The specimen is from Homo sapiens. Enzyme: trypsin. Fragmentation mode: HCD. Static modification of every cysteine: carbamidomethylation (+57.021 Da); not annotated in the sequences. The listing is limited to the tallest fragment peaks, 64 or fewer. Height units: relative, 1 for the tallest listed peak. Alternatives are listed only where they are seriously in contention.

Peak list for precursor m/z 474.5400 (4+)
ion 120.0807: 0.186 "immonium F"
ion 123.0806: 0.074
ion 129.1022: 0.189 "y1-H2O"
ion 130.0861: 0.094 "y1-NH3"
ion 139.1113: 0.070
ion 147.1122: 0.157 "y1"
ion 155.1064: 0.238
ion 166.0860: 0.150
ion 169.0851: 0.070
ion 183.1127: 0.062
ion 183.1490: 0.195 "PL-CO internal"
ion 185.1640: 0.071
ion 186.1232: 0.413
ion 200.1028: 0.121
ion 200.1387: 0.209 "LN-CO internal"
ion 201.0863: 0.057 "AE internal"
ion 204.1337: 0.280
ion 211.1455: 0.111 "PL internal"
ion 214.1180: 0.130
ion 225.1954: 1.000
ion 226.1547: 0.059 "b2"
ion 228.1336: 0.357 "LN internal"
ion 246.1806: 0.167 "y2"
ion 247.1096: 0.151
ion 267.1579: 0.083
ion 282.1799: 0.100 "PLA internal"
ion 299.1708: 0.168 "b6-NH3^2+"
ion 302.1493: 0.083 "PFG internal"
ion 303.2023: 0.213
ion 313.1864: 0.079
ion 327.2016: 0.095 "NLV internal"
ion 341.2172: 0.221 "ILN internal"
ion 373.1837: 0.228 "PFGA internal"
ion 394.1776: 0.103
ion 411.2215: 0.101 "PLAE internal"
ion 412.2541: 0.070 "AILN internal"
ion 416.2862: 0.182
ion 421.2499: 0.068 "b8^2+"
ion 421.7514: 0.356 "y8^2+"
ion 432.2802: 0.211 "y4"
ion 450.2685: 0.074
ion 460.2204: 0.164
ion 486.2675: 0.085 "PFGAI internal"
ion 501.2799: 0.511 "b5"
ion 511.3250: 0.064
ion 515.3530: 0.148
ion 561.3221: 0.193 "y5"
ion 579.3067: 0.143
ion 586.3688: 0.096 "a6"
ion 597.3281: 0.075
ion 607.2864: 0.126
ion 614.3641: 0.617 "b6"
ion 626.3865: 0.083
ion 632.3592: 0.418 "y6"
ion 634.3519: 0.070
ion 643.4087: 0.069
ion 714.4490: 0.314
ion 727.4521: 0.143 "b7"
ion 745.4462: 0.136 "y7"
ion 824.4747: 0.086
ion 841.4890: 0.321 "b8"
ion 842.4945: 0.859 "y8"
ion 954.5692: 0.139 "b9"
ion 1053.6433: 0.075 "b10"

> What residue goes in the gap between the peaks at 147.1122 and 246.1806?
Spacing 99.0684 -> valine (V), residue mass 99.0684.

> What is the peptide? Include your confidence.
- KPFGAILNLVPLAESVVK, probability 99%

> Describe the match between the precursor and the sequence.
From the calculated m/z, 474.5396, an error of +0.9 ppm follows.

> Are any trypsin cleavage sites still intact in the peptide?
No, none.

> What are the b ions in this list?
b2, b5, b6, b7, b8, b9 and b10.

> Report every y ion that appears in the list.
y1, y2, y4, y5, y6, y7 and y8.